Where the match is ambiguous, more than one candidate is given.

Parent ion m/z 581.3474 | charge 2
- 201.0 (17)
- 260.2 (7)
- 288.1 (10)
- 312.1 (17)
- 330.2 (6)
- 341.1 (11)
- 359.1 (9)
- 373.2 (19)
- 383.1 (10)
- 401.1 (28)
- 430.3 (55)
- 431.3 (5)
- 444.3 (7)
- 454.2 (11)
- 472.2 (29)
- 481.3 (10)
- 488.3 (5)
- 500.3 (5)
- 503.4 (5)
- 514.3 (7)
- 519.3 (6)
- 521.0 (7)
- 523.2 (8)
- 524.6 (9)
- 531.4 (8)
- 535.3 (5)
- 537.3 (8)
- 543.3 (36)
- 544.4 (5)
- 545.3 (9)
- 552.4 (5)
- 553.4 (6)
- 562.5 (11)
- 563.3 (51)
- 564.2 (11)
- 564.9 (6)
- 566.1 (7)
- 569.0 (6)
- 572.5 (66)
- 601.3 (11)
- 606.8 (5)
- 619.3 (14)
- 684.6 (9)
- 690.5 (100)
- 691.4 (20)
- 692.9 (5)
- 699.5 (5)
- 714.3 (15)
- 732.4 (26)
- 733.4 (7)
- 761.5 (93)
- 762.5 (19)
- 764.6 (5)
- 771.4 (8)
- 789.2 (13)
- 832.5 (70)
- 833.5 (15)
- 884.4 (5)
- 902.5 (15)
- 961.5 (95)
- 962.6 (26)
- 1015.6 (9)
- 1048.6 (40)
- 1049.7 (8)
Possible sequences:
1) ISEAAFLGLLK (prob. 0.99)
Chemical formula: C55H92N12O15; Monoisotopic mass: 1160.6805 Da; Precursor mass error: -0.2 ppm; Share of listed intensity explained: 78%; Bonds covered: 10 of 10; Observed mass: 1160.680 Da
Ion assignments:
201.0,b2
260.2,y2
312.1,b3-H2O
330.2,b3
373.2,y3
383.1,b4-H2O
401.1,b4
430.3,y4
431.3,y4 isotope
444.3,a5
454.2,b5-H2O
472.2,b5
481.3,y9 2+
543.3,y5
544.4,y5 isotope
572.5,precursor-H2O 2+
601.3,b6-H2O
619.3,b6
690.5,y6
691.4,y6 isotope
714.3,b7-H2O
732.4,b7
733.4,b7 isotope
761.5,y7
762.5,y7 isotope
771.4,b8-H2O
832.5,y8
833.5,y8 isotope
884.4,b9-H2O
902.5,b9
961.5,y9
962.6,y9 isotope
1015.6,b10
1048.6,y10
1049.7,y10 isotope

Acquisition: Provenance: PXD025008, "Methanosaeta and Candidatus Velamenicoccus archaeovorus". Sample details: run type: fraction series; organism: Methanosaeta and Candidatus Velamenicoccus archaeovorus (enrichment culture); material: cells; medium: methanogenic medium with limonene as carbon source; extract: 10 000 S pellet (10kS cells); fraction: gel slice 01. Digestion of the proteins employed trypsin. The spectra come from LTQ Orbitrap Velos, and fragmentation was by CID. Fragment m/z values are accurate only to about 0.5.